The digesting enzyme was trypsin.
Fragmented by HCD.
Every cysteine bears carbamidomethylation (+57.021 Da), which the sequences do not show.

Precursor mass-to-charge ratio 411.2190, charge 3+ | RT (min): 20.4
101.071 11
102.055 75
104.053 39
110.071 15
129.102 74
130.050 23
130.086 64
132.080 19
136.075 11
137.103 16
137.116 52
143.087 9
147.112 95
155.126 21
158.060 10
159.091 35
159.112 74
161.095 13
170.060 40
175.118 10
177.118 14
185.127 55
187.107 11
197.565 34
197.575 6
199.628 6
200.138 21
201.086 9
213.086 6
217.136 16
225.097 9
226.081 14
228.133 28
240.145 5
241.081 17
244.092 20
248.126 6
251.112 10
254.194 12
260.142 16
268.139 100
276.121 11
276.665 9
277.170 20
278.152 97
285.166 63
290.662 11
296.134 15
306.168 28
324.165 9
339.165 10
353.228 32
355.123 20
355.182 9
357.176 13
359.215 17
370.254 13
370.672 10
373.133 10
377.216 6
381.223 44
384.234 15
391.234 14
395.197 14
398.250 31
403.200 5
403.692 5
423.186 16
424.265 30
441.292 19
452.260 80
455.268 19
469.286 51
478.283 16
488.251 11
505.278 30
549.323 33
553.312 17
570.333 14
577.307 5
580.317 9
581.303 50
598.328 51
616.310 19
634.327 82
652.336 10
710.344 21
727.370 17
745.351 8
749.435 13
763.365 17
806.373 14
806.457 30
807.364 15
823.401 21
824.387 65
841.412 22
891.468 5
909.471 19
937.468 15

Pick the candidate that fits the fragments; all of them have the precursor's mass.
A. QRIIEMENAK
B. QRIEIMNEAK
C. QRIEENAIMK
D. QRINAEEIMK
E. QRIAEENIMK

The answer is E.

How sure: 99%
Peak annotations: 268.14 (b_2-NH3) | 278.15 (y_2) | 147.11 (y_1) | 452.26 (b_4-NH3) | 102.06 (imm(E)) | 129.10 (y_1-H2O) | 824.39 (b_7-NH3) | 130.09 (y_1-NH3) | 285.17 (b_2) | 185.13 (internal IA) | 469.29 (b_4) | 598.33 (b_5) | 581.30 (b_5-NH3) | 381.22 (b_3-NH3) | 104.05 (imm(M)) | 398.25 (b_3) | 505.28 (y_4) | 228.13 (internal NI) | 841.41 (b_7) | 823.40 (b_7-H2O) | 200.14 (internal NI-CO) | 710.34 (b_6-NH3) | 244.09 (internal EN) | 355.12 (internal EEN-H2O) | 441.29 (a_4) | 616.31 (y_5-H2O) | 727.37 (b_6) | 763.37 (y_6) | 260.14 (y_2-H2O) | 937.47 (b_8-NH3) | 226.08 (internal EN-H2O) | 391.23 (y_3) | 570.33 (a_5) | 370.25 (a_3) | 357.18 (internal ENI) | 101.07 (a_1) | 488.25 (y_4-NH3) | 290.66 (b_5-H2O++) | 339.17 (internal ENI-H2O) | 373.13 (internal EEN) | 201.09 (internal AE) | 580.32 (b_5-H2O) | 143.09 (b_2++) | 355.18 (b_6-H2O++) | 745.35 (y_6-H2O) | 199.63 (b_3++)